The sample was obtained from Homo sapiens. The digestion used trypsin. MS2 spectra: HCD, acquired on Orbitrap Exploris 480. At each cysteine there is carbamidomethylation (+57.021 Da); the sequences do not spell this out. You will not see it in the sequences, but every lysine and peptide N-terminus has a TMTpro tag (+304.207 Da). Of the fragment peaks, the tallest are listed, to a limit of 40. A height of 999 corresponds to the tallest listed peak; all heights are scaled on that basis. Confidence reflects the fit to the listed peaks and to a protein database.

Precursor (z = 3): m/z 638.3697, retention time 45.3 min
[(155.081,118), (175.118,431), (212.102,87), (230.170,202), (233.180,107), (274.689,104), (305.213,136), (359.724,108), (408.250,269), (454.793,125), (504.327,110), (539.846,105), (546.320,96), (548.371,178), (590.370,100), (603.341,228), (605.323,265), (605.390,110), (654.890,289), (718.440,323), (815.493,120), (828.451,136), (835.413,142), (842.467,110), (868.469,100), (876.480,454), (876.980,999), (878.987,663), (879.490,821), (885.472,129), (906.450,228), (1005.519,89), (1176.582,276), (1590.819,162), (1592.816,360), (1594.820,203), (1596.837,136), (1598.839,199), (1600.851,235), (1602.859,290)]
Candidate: KGNVATEISTER
Chance of being right: 0.99
Not ruled out: nothing close
Elemental formula: C69[13C]14H143N19[15N]4O27
Theoretical neutral mass: 1912.0875 Da
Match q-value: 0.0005
Organism: Homo sapiens
Observed mass: 1912.087 Da
Order not fixed by the main ion series: G2-N3, I8-E11
Fragment annotation: 175.118 [y1], 605.323 [y5], 835.413 [y7], 906.450 [y8], 1005.519 [y9], 1176.582 [y11], 454.793 [b3^2], 504.327 [b4^2], 539.846 [b5^2], 590.370 [b6^2], 654.890 [b7^2], 305.213 [tag ion]